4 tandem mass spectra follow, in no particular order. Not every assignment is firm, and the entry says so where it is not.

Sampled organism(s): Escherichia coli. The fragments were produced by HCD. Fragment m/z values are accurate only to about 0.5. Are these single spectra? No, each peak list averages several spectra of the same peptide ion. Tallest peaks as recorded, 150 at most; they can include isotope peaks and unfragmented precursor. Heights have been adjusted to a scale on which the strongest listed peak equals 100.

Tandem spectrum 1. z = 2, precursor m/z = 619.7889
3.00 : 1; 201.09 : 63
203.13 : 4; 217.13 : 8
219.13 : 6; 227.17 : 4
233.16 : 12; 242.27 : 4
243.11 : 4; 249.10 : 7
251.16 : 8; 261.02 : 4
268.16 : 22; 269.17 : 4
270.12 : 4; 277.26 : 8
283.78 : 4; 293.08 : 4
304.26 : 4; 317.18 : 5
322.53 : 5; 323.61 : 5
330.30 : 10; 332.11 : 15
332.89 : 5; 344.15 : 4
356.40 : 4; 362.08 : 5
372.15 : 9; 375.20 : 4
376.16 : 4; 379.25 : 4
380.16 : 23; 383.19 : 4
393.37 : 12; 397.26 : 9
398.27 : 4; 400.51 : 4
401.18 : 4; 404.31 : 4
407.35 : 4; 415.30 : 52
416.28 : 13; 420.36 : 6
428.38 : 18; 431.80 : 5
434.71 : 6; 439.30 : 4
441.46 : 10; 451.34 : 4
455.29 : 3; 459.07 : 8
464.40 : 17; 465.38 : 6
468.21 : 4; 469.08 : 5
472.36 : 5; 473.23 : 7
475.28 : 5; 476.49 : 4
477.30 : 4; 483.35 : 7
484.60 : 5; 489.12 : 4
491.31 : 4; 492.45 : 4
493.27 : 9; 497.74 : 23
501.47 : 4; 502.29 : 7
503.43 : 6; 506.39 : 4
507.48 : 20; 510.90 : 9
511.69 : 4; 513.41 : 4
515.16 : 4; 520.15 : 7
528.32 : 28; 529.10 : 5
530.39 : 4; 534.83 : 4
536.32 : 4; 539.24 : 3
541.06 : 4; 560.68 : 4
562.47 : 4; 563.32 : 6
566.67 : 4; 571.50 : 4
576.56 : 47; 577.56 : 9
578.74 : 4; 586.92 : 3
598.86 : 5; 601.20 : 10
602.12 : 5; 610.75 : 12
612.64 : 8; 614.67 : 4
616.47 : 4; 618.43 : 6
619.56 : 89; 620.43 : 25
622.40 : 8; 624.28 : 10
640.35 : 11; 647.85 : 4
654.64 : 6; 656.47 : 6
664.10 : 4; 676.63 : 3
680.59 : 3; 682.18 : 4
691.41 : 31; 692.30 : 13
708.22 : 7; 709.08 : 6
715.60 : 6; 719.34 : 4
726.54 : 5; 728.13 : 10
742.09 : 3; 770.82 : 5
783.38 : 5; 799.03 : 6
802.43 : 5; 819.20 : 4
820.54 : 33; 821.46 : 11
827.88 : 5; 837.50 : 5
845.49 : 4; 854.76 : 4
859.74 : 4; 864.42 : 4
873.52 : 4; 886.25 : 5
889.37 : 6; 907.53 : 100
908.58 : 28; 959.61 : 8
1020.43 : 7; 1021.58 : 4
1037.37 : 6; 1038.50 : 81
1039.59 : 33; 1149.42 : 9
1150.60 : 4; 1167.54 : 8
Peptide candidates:
  AEMSEYL[Label:13C(6)]FDK: confident, 99%
What each peak is:
y7	907.53
y8	1038.50
b2	201.09
y6	820.54
y8 13C	1039.59
y5	691.41
y7 13C	908.58
y4	528.32
b3	332.11
y5 13C	692.30
precursor-H2O(2+)	610.75
y6 13C	821.46
y8-H2O(2+)	510.90
y9	1167.54
b4-H2O	401.18

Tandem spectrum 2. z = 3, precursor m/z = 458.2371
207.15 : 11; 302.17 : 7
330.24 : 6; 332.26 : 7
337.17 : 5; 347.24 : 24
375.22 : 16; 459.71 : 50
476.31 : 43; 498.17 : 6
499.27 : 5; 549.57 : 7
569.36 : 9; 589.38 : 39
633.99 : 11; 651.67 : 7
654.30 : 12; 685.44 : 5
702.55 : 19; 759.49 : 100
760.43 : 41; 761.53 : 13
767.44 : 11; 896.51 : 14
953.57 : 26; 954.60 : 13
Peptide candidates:
  ANAYGHGLLETAR: confident, 99%
What each peak is:
y7	759.49
y4	476.31
y7 13C	760.43
y5	589.38
y9	953.57
y3	347.24
y6	702.55
y8	896.51
y9 13C	954.60
b7-NH3	654.30
b8-NH3	767.44
y12(2+)	651.67
y3-NH3	330.24
y6-NH3	685.44

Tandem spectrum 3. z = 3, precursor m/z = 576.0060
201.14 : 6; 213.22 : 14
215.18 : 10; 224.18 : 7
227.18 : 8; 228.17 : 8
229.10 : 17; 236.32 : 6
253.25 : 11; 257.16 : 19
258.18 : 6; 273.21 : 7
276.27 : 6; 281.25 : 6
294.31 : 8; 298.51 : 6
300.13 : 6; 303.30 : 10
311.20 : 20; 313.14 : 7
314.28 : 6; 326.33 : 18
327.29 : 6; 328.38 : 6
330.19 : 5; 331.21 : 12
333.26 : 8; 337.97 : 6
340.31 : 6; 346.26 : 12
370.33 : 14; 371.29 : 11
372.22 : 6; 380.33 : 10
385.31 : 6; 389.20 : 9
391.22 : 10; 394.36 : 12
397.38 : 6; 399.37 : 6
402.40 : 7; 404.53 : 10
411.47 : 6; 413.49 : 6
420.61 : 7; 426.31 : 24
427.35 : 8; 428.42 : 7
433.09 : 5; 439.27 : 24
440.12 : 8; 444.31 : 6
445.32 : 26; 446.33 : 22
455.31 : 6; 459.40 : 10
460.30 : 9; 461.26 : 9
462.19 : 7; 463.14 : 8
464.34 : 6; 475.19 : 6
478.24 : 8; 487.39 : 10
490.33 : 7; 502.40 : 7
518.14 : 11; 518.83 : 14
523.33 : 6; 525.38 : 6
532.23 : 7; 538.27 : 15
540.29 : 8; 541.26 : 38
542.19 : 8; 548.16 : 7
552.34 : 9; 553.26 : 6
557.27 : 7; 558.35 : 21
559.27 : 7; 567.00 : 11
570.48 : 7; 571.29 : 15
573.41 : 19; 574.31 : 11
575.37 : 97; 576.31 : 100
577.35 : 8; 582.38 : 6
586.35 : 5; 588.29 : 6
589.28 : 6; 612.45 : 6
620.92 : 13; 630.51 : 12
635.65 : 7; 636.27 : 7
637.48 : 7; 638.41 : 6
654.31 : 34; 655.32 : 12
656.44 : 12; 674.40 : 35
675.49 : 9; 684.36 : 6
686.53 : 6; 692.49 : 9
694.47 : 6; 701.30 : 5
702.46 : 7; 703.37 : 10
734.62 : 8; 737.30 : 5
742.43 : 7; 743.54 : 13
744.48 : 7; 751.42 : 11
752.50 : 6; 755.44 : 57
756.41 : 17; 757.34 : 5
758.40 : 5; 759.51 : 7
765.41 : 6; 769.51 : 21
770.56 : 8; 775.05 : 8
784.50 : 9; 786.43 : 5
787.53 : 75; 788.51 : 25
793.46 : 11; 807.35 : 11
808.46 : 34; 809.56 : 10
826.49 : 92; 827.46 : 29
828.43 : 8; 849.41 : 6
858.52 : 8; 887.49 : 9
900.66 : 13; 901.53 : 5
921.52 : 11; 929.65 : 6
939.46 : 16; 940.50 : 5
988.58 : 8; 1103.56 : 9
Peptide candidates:
  L[Label:13C(6)]TKPVELIATL[Label:13C(6)]DDSAK: confident, 99%
What each peak is:
y8	826.49
b7	787.53
y7	755.44
b6	674.40
y6	654.31
y8 13C	827.46
b7 13C	788.51
b7-H2O	769.51
y7 13C	756.41
y9	939.46
b8	900.66
b6-H2O	656.44
y6 13C	655.32
b7(2+)	394.36
b6 13C	675.49
b7-H2O 13C	770.56
y2-NH3	201.14
b8 13C	901.53
y9 13C	940.50

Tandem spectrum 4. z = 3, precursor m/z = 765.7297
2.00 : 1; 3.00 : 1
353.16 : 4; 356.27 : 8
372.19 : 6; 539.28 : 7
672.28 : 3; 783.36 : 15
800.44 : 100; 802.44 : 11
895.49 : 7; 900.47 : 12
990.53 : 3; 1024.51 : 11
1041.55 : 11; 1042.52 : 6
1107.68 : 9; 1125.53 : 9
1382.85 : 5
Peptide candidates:
  MQENSPLLQLQNVGYL[Label:13C(6)]AGDAK: possible, 60%
What each peak is:
y8 or b7	800.44
b7-NH3 or y8-NH3	783.36
b9-NH3	1024.51
b9	1041.55
b8-H2O	895.49
b9 13C	1042.52
y13	1382.85